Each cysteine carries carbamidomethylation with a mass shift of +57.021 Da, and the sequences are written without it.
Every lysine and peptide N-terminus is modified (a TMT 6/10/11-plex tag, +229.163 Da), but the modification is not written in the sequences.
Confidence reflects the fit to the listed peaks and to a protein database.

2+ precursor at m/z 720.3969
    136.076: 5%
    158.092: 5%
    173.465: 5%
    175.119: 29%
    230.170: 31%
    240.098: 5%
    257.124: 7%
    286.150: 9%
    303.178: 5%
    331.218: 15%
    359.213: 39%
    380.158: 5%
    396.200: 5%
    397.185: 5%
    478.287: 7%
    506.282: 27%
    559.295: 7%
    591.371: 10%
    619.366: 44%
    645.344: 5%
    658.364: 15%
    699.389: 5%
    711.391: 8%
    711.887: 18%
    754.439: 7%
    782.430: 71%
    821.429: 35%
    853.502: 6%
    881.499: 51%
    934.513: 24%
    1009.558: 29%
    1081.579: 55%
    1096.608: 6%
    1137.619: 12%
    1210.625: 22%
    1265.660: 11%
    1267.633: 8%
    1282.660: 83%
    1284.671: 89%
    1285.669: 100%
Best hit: EFLYVQQQR (0.99)
Chemical formula: C63[13C]4H103N16[15N]O18; Intensity explained: 62%; Cleavages seen: 8 of 8; From protein: Chitinase (CHLRE_01g002787v5, A0A2K3E4S5); Protein positions: 3043-3051; Neutral mass: 1438.779 Da; Order taken from the database: none
Fragment annotation:
mz,ion
136.076,imm. Y
158.092,y1-NH3
175.119,y1
230.170,intact tag
257.124,int. QQ
286.150,y2-NH3
303.178,y2
331.218,a1
359.213,b1
478.287,a2
506.282,b2
559.295,y4
591.371,a3
619.366,b3
658.364,y5
711.391,prec-H2O 2+
711.887,prec-NH3 2+
754.439,a4
782.430,b4
821.429,y6
853.502,a5
881.499,b5
934.513,y7
1009.558,b6
1081.579,y8
1137.619,b7

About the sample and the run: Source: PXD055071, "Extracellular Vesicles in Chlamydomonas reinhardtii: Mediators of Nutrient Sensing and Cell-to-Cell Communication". The material is from Chlamydomonas reinhardtii. Conditions of this sample: material: extracellular vesicles from culture medium. Digested with trypsin. The fragmentation method was HCD, and the measurements were made on Orbitrap Fusion.